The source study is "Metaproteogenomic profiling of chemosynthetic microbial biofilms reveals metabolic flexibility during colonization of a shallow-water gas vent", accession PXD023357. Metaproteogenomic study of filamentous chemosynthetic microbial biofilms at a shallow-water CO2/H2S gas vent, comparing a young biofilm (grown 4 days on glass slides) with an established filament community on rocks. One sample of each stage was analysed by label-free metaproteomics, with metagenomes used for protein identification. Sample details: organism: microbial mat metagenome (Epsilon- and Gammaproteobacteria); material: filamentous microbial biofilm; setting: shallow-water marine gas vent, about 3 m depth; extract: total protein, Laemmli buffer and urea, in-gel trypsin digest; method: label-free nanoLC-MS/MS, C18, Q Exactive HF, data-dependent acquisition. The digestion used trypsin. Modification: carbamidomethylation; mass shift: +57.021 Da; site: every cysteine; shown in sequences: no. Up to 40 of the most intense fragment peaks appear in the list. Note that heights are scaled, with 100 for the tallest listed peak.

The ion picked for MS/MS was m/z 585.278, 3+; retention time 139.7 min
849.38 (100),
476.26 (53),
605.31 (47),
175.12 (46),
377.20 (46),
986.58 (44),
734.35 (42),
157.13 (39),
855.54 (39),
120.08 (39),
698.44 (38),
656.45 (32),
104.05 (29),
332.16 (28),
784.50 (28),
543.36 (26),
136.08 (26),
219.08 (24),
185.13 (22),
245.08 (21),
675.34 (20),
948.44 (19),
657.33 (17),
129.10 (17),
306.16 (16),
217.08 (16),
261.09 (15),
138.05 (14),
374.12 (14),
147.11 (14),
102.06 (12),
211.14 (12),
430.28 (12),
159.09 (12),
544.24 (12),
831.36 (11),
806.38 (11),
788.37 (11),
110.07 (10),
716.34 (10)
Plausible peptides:
- AM[Oxidation]LLTEMVDEEVAMR	firm, 99%
PTMs: oxidation on M2; Bonds covered: 11 of 14; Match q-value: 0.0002; Measured neutral mass: 1752.812 Da; Order not shown by the fragments: A1-M2, L4-E6
Ions assigned:
Imm-E	102.06
Imm-M	104.05
y1+	175.12
int. DE-CO	217.08
b2+	219.08
int. DE	245.08
int. EM	261.09
y2+	306.16
b3+	332.16
int. DEE	374.12
y3+	377.20
y4+	476.26
y5+	605.31
b6-H2O+	657.33
b6+	675.34
y6-H2O+	716.34
y6+	734.35
b7-H2O+	788.37
b7+	806.38
y7-H2O+	831.36
y7+	849.38
y8+	948.44
Looks chimeric with: AIMAQILLAAR, 2+, precursor 585.86. Ions: b2+ 185.13, y4+ 430.28, y5+ 543.36, y6+ 656.45, y7+ 784.50, y8+ 855.54, y9+ 986.58